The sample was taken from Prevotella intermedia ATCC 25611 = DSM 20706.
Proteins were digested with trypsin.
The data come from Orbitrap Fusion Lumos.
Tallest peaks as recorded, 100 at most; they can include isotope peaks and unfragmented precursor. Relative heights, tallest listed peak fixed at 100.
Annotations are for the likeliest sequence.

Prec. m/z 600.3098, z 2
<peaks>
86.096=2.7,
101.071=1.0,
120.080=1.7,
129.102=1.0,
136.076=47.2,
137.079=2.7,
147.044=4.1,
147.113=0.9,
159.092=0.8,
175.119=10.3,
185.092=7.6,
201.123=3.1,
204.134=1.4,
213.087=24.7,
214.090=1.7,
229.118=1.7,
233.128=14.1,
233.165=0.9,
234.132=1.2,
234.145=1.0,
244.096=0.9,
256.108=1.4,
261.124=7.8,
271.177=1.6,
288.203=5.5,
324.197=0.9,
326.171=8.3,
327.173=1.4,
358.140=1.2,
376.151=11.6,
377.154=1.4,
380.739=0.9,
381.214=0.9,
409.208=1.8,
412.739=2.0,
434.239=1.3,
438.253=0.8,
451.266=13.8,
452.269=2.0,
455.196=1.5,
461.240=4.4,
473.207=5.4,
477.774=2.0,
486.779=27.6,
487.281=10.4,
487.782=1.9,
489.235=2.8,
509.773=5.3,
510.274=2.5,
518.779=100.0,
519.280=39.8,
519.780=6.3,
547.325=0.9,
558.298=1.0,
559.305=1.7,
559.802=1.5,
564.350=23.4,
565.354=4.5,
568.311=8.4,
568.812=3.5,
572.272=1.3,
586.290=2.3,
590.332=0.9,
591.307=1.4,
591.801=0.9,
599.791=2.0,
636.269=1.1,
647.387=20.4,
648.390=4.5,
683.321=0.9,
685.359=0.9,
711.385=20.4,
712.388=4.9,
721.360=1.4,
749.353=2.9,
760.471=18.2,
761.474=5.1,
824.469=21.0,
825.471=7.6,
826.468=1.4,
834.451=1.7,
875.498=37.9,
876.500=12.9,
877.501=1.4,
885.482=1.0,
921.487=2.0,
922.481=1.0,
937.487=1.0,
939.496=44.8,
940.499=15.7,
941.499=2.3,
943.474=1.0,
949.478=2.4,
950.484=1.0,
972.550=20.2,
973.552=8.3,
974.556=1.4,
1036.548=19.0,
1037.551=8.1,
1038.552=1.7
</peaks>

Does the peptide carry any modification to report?
Yes, the peptide has oxidation on M5.

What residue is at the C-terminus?
Arginine, symbol R.

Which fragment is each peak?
[(175.119, "y1 +R"), (288.203, "y2 +L"), (451.266, "y3 +Y"), (564.350, "y4 +L"), (711.385, "y5 +M(+15.99)"), (824.469, "y6 +L"), (412.739, "y6²⁺"), (939.496, "y7 +D"), (1036.548, "y8 +P"), (518.779, "y8²⁺"), (261.124, "b2 +YP"), (376.151, "b3 +D"), (489.235, "b4 +L"), (636.269, "b5 +M(+15.99)"), (749.353, "b6 +L"), (271.177, "y2-NH3"), (434.239, "y3-NH3"), (547.325, "y4-NH3"), (647.387, "y5-CH4SO"), (760.471, "y6-CH4SO"), (380.739, "y6-CH4SO²⁺"), (875.498, "y7-CH4SO"), (921.487, "y7-H2O"), (972.550, "y8-CH4SO"), (486.779, "y8-CH4SO²⁺"), (509.773, "y8-H2O²⁺"), (358.140, "b3-H2O"), (572.272, "b5-CH4SO"), (685.359, "b6-CH4SO"), (233.128, "a2"), (461.240, "a4"), (721.360, "a6"), (568.311, "precursor-CH4SO²⁺"), (591.307, "precursor-H2O²⁺"), (591.801, "precursor-NH3²⁺"), (185.092, "int(PD-CO)"), (201.123, "int(DL-CO)"), (213.087, "int(PD)"), (229.118, "int(DL)"), (326.171, "int(PDL)"), (473.207, "int(PDLM(+15.99))"), (586.290, "int(PDLM(+15.99)L)"), (86.096, "imm(L/I)"), (136.076, "imm(Y)"), (137.079, "imm(Y) iso1"), (214.090, "int(PD) iso1"), (234.132, "a2 iso1"), (327.173, "int(PDL) iso1"), (377.154, "b3 iso1"), (452.269, "y3 iso1"), (487.281, "y8-CH4SO²⁺ iso1"), (487.782, "y8-CH4SO²⁺ iso2"), (510.274, "y8-H2O²⁺ iso1"), (519.280, "y8²⁺ iso1"), (519.780, "y8²⁺ iso2"), (565.354, "y4 iso1"), (568.812, "precursor-CH4SO²⁺ iso1"), (648.390, "y5-CH4SO iso1"), (712.388, "y5 iso1"), (761.474, "y6-CH4SO iso1"), (825.471, "y6 iso1"), (826.468, "y6 iso2"), (876.500, "y7-CH4SO iso1"), (877.501, "y7-CH4SO iso2"), (940.499, "y7 iso1"), (941.499, "y7 iso2"), (973.552, "y8-CH4SO iso1"), (974.556, "y8-CH4SO iso2"), (1037.551, "y8 iso1"), (1038.552, "y8 iso2")]

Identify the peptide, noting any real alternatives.
YPDLM(+15.99)LYLR (confidence 99%)

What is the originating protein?
Deoxynucleoside kinase (CTM46_10865, A0A2D3LNC2), residues 119 to 127 (not unique: other genes encoding it, 2).

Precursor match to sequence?
Calculated m/z 600.3101 implies an error of -0.5 ppm.